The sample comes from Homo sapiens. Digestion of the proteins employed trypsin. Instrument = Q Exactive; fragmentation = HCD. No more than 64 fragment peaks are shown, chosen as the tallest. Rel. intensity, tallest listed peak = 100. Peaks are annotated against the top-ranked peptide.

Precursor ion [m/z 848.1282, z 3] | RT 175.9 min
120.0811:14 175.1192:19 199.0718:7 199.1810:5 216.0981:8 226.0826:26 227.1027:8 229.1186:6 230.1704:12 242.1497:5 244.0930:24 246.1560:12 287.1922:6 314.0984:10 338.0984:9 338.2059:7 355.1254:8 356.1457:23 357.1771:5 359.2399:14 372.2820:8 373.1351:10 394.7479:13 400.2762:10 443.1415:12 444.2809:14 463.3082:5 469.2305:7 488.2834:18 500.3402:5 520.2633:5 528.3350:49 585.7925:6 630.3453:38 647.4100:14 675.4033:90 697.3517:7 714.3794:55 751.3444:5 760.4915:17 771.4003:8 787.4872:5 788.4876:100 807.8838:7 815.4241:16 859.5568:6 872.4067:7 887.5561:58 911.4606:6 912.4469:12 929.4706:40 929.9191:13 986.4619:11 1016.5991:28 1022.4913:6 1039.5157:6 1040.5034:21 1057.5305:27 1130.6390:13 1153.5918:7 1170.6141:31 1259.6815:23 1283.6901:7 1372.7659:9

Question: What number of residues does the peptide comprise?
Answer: 20 amino acid residues.

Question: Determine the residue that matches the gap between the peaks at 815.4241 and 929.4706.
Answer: Here the gap is 114.0465, a match for asparagine (N) with its residue mass of 114.0429.

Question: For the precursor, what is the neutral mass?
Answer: By the relation M = (m/z − 1.00728) × 3, M is 2541.363 Da.

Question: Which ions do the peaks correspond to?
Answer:
mz,ion
120.0811,immonium F
175.1192,y1
216.0981,internal-NT
226.0826,internal-EN-H2O
227.1027,internal-PE
229.1186,internal-VE
230.1704,tag ion
242.1497,internal-IQ
244.0930,internal-EN
246.1560,y2
287.1922,b1
355.1254,internal-ENE-H2O
356.1457,internal-PEE
357.1771,internal-NEL
359.2399,y3
372.2820,a2
373.1351,internal-ENE
400.2762,b2
469.2305,internal-PEEI
488.2834,y4
500.3402,a3
520.2633,y9-H2O++
528.3350,b3
647.4100,a4
675.4033,b4
697.3517,y6-NH3
714.3794,y6
760.4915,a5
788.4876,b5
815.4241,y7
859.5568,a6
887.5561,b6
911.4606,y8-H2O
912.4469,y8-NH3
929.4706,y8
1016.5991,b7
1039.5157,y9-H2O
1040.5034,y9-NH3
1057.5305,y9
1130.6390,b8
1153.5918,y10-NH3
1170.6141,y10
1259.6815,b9
1283.6901,y11
1372.7659,b10

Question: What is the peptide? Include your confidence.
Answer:
- (+229.16)-GIQFLVENELLQNTPEEIAR (very high, 99%)

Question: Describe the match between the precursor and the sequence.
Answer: Theoretical m/z 848.1287; mass error -0.5 ppm.

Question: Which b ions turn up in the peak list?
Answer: b1, b2, b3, b4, b5, b6, b7, b8, b9 and b10.

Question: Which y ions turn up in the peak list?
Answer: y1, y2, y3, y4, y6, y7, y8, y9, y10 and y11.